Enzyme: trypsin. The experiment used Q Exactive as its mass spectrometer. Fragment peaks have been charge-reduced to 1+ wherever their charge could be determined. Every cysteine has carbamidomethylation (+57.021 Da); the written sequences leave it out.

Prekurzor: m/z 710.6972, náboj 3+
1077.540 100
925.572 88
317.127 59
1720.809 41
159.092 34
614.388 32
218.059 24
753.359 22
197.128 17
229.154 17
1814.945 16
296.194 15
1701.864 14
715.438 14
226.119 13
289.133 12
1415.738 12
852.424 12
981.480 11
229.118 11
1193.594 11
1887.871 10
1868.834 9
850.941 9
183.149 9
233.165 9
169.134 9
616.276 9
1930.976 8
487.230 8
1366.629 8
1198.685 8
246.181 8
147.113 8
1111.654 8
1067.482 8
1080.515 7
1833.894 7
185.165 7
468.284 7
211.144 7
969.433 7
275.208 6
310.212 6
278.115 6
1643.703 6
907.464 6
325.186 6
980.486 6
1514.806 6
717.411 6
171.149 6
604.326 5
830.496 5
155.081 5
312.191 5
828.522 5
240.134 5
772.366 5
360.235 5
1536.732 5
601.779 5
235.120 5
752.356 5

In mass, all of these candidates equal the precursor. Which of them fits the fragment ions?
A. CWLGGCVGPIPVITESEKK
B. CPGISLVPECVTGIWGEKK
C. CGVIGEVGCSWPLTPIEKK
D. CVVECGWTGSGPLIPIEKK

C, which is CGVIGEVGCSWPLTPIEKK. b and y ions matched in the spectrum: 2 for A, 2 for B, 16 for C and 3 for D.

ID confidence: firm
Ions assigned:
| m/z | ion |
|---|---|
| 147.113 | y1 |
| 275.208 | y2 |
| 614.388 | y5 |
| 715.438 | y6 |
| 828.522 | y7 |
| 925.572 | y8 |
| 1111.654 | y9 |
| 1198.685 | y10 |
| 1415.738 | y12 |
| 1514.806 | y13 |
| 850.941 | y15 2+ |
| 218.059 | b2 |
| 317.127 | b3 |
| 487.230 | b5 |
| 616.276 | b6 |
| 772.366 | b8 |
| 289.133 | a3 |
| 183.149 | int. PL-CO |
| 211.144 | int. PL |
| 229.118 | int. EV |
| 312.191 | int. PLT |
| 468.284 | int. PIEK |
| 159.092 | immonium W |